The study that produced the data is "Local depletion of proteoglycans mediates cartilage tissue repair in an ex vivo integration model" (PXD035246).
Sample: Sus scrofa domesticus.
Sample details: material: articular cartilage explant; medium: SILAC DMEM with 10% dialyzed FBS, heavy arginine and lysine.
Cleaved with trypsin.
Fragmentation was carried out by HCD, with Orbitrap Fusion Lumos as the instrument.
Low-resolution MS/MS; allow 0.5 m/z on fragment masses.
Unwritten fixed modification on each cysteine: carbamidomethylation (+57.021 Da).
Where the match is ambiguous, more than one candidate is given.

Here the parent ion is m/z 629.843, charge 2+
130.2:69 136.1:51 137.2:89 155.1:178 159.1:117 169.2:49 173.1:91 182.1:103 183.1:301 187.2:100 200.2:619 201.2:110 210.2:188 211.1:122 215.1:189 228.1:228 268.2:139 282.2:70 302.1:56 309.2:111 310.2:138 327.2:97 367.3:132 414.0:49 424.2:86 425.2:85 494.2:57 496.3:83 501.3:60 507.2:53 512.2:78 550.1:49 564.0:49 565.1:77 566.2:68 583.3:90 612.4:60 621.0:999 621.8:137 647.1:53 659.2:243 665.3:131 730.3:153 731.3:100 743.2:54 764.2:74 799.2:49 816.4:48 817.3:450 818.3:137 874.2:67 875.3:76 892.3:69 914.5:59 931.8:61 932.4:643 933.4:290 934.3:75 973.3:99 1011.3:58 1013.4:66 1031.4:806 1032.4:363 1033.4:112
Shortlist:
- QVVDSAYEVIK(+8.01): 99%
Formula: C50[13C]6H91N11[15N]2O19
Calculated mass: 1257.6696 Da
Matched intensity: 72%
Bonds covered: 9 of 10
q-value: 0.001
Residues whose order the peaks leave open: Q1-V2
Peaks accounted for: 155.1 = y1 | 268.2 = y2 | 367.3 = y3 | 496.3 = y4 | 659.2 = y5 | 730.3 = y6 | 817.3 = y7 | 932.4 = y8 | 1031.4 = y9 | 228.1 = b2 | 327.2 = b3 | 892.3 = b8 | 137.2 = y1-18 | 799.2 = y7-18 | 914.5 = y8-18 | 1013.4 = y9-18 | 210.2 = b2-18 | 309.2 = b3-18 | 310.2 = b3-17 | 424.2 = b4-18 | 512.2 = b5-17 | 583.3 = b6-17 | 874.2 = b8-18 | 875.3 = b8-17 | 973.3 = b9-18 | 200.2 = a2 | 414.0 = a4 | 501.3 = a5 | 621.0 = p-18^2 | 136.1 = imm Y | 818.3 = y7+i | 933.4 = y8+i | 1032.4 = y9+i